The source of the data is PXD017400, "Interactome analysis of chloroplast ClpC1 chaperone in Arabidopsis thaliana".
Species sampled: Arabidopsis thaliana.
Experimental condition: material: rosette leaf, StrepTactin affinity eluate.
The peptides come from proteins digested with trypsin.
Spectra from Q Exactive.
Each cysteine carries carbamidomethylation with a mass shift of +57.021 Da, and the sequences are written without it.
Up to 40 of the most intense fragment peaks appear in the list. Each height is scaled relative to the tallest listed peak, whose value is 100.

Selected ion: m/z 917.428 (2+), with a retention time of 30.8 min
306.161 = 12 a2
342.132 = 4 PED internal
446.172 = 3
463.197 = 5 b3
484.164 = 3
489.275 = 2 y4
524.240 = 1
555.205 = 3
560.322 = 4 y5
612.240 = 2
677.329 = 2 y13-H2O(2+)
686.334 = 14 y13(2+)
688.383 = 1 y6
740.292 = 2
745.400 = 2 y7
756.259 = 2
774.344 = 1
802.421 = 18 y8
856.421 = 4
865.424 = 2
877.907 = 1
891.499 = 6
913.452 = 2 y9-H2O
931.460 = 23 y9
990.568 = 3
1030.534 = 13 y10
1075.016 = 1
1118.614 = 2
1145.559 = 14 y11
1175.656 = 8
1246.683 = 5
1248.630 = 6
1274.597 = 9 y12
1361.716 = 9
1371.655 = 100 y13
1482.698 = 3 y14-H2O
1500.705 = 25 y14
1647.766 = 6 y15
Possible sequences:
1. WFEPEDVEGGQATVNR (confidence 99%)
Mods: none; Theoretical neutral mass: 1832.8329 Da; Matched intensity: 80%; Backbone bonds with an ion: 12 of 15; Precursor neutral mass: 1832.841 Da; Termini: one end was not made by the enzyme; Order not fixed by the main ion series: T13-R16